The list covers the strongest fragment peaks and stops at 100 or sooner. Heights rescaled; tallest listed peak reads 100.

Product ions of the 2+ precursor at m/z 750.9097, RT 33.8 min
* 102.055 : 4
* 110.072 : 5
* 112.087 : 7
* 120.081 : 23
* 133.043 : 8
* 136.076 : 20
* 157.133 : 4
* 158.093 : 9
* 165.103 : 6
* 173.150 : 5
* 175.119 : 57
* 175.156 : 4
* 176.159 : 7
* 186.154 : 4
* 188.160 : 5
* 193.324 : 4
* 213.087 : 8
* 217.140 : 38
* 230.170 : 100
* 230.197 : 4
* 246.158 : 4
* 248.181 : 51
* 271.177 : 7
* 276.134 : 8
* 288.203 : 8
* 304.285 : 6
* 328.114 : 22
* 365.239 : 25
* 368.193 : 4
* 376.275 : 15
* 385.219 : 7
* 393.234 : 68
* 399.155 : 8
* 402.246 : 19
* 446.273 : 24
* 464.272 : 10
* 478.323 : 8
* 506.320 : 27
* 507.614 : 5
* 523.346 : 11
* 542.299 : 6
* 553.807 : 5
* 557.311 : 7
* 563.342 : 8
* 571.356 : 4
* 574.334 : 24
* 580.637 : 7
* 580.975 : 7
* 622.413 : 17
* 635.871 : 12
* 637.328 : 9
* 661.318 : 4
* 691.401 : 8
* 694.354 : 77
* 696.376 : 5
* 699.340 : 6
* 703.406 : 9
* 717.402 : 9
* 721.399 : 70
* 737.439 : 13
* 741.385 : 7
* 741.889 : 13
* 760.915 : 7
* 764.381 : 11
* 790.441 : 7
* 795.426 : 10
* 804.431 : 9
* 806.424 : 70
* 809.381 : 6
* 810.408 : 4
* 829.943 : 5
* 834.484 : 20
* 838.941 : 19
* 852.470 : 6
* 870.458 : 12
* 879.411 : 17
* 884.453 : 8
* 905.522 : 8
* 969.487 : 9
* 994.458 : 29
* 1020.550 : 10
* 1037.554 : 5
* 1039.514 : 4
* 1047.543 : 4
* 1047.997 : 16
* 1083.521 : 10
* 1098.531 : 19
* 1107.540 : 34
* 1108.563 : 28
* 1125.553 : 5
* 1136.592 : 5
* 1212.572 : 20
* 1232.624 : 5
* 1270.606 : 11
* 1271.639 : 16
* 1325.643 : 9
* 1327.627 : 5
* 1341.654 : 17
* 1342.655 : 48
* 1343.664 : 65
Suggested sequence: (tmt)-YAGQDDVFK(tmt)
Chance of being right: 0.99
Molecular formula: C63[13C]8H107N13[15N]2O20; Theoretical neutral mass: 1499.8026 Da; Error: +1.5 ppm; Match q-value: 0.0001; From protein: Kinesin family member 13B (Kif13b, A0ABK0LK29); Residues: 147-155; Order not shown by the fragments: G3-Q4
Ions assigned:
ion	m/z
y1	376.275
y2	523.346
y3	622.413
y4	737.439
y5	852.470
y7	1037.554
b1	393.234
b2	464.272
b5	764.381
b6	879.411
b8	1125.553
y2-NH3	506.320
b8-H2O	1107.540
a1	365.239
F immonium	120.081
Y immonium	136.076
whole tag	230.170

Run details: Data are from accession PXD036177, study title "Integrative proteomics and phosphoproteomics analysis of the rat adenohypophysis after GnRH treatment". The biological material was derived from Rattus norvegicus. Sample conditions: material: adenohypophysis; multiplexed conditions: negative control and GnRH (gonadorelin) treated. For digestion, trypsin was used. Acquisition: HCD on Q Exactive HF.